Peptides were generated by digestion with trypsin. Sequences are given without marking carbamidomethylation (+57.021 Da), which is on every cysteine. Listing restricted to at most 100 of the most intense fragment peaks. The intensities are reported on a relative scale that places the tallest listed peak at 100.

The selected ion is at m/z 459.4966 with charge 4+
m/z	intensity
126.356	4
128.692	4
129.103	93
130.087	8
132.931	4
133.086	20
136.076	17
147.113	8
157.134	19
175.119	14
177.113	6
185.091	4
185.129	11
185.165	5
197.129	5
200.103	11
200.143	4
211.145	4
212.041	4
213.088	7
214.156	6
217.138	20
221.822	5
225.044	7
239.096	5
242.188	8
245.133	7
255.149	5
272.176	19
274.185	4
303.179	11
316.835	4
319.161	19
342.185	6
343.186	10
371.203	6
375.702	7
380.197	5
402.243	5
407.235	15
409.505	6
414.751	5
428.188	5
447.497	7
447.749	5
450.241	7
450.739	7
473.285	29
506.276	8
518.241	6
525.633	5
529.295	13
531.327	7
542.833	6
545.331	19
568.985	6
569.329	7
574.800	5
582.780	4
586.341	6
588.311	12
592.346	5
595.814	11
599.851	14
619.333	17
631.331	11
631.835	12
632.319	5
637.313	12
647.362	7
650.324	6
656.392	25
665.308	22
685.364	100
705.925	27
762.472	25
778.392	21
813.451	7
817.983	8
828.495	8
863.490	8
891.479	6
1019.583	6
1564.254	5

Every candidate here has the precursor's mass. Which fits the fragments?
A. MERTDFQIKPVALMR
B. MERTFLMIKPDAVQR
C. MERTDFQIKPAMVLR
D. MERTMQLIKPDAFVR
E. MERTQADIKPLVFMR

Answer: B (MERTFLMIKPDAVQR). Matched b and y fragment ions: 3 for A, 14 for B, 3 for C, 5 for D and 3 for E.

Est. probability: 0.99
Assigned peaks: [(175.119, "y1"), (303.179, "y2"), (402.243, "y3"), (473.285, "y4"), (588.311, "y5"), (685.364, "y6"), (343.186, "y6²⁺"), (813.451, "y7"), (407.235, "y7²⁺"), (529.295, "y9²⁺"), (525.633, "y13³⁺"), (518.241, "b4"), (665.308, "b5"), (778.392, "b6"), (637.313, "a5")]